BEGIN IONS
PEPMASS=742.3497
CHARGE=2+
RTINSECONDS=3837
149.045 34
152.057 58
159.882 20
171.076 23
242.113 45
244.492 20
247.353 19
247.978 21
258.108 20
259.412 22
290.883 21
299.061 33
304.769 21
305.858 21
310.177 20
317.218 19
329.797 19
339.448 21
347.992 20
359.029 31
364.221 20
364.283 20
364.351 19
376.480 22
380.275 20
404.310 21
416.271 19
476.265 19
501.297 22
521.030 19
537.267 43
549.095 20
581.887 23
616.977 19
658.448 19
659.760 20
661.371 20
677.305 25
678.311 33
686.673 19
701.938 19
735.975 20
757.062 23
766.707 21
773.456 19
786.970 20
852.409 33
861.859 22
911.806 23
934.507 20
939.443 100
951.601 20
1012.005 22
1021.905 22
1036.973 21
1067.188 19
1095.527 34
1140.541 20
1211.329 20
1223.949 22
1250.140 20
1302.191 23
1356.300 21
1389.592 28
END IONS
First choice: STAEGVSTDVFGEGK 90%
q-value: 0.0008
Protein: Fungal lipase-type domain-containing protein (CHLRE_01g002400v5, A0A2K3E4U8)
Species: Chlamydomonas reinhardtii
Precursor neutral mass: 1482.685 Da
Residues whose order the peaks leave open: S1-E4, G5-V6, T8-V10, F11-K15
Marked peaks: y9 (939.443) | b3-H2O (242.113) | y5 (537.267) | y11 (1095.527) | y8 (852.409) | b2-H2O (171.076)

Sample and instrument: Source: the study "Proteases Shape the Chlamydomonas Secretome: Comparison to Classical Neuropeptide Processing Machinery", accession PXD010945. The biological material was derived from Chlamydomonas reinhardtii. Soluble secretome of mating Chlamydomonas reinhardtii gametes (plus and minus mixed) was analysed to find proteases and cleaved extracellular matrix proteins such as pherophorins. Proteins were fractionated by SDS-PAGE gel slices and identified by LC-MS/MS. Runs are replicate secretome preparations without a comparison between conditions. Sample details: material: soluble secretome of mating gametes; extract: SDS-PAGE gel slice, tryptic digest. The digesting enzyme was trypsin. For these measurements the instrument was Orbitrap Fusion.